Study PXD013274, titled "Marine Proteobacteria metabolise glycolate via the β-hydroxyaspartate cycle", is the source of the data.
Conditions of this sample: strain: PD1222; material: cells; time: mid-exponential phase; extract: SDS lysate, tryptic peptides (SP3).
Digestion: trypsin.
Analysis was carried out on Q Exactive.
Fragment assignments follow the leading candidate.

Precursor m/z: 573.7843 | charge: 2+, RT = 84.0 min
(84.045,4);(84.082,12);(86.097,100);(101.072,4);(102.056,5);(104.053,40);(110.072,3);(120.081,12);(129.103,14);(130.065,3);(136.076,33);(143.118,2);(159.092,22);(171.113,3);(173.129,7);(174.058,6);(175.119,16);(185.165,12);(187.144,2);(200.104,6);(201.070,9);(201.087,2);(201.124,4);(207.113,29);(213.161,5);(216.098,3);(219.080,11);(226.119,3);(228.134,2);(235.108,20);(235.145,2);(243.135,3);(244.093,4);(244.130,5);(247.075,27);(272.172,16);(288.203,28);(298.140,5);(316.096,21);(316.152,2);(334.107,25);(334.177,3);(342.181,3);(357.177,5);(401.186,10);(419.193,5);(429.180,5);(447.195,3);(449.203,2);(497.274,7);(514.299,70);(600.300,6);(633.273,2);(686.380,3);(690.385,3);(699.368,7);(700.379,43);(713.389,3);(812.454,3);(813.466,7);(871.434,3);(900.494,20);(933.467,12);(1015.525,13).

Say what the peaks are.
immonium E-H2O: 84.045
immonium L/I: 86.097
immonium E: 102.056
immonium M: 104.053
immonium W: 159.092
int. SL-CO: 173.129
y1: 175.119
int. SL: 201.124
a2: 219.080
int. EL: 243.135
b2: 247.075
y2: 288.203
int. DSL-H2O: 298.140
b3-H2O: 316.096
int. DSL: 316.152
b3: 334.107
y5-NH3(2+): 342.181
a4: 419.193
b4-H2O: 429.180
b4: 447.195
y4-NH3: 497.274
y4: 514.299
b5: 633.273
y5: 700.379
y6: 813.466
y7: 900.494
y8: 1015.525

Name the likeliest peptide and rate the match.
MDSLWPELR [99%]

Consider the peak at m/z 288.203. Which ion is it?
That's y2 at m/z 288.203, in other words the last 2 residues (LR), charge 1+.

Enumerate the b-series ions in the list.
b2, b3, b4 and b5.

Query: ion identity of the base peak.
Ion immonium L/I is the peak at m/z 86.097: the immonium ion of leucine or isoleucine.

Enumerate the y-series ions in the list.
y1, y2, y4, y5, y6, y7 and y8.